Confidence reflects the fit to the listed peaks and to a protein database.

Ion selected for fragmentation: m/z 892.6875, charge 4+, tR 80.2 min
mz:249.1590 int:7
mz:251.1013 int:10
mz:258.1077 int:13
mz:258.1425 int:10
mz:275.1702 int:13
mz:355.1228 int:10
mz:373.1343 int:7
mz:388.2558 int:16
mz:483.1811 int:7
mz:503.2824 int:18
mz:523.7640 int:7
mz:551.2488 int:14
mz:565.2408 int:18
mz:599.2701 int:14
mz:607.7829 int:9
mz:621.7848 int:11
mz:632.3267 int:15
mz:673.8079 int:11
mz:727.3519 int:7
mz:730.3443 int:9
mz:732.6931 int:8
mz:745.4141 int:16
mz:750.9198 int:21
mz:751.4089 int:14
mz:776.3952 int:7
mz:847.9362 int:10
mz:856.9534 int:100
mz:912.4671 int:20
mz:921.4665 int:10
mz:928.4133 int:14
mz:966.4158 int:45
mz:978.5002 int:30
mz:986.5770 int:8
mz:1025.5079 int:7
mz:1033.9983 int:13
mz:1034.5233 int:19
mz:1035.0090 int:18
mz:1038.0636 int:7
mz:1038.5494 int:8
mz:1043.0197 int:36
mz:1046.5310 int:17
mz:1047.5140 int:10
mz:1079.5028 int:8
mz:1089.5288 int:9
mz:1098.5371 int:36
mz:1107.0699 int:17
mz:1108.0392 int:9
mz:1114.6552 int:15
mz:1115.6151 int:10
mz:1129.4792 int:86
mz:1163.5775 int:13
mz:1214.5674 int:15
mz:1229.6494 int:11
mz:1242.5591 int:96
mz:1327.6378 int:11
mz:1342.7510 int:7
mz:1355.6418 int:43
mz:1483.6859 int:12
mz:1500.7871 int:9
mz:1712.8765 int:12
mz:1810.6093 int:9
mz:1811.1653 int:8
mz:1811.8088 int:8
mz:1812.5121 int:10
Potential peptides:
* SYIDRDSEYLLQENEPDGTLDQKLLEDLQK (confidence 0.99)
Elemental formula: C154H243N39O58
Theoretical neutral mass: 3566.7264 Da
Explained intensity: 76%
From protein: ATP-dependent DNA/RNA helicase DHX36 (DHX36, Q9H2U1)
Location: 161-190
Protein's organism: Homo sapiens
Fragment ions: 856.9534 -> y15^2; 1242.5591 -> b10; 1129.4792 -> b9; 966.4158 -> b8; 1355.6418 -> b11; 1043.0197 -> y18^2; 1098.5371 -> b28^3; 978.5002 -> y17^2; 750.9198 -> y13^2; 912.4671 -> y16-18^2; 1034.5233 -> y18-17^2; 503.2824 -> y4; 565.2408 -> b9^2; 1107.0699 -> y19^2; 388.2558 -> y3; 745.4141 -> y6; 632.3267 -> y5; 1214.5674 -> a10; 1114.6552 -> y9; 928.4133 -> b15^2; 1163.5775 -> y20^2; 258.1077 -> int(QE); 1033.9983 -> y18-18^2; 275.1702 -> y2; 1483.6859 -> b12; 1712.8765 -> y15; 621.7848 -> b10^2; 1229.6494 -> y10; 355.1228 -> int(ENE-18); 921.4665 -> y16^2; 258.1425 -> y2-17; 251.1013 -> b2; 847.9362 -> y15-18^2; 986.5770 -> y8; 373.1343 -> int(ENE); 1342.7510 -> y11

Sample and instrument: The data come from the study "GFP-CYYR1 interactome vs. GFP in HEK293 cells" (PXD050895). The sample analysed here came from Homo sapiens. The sample: strain: HEK293; material: cell lysate; extract: GFP-Trap affinity pull-down. The digest was prepared with trypsin. The spectra come from Q Exactive HF-X, and fragmentation was by HCD.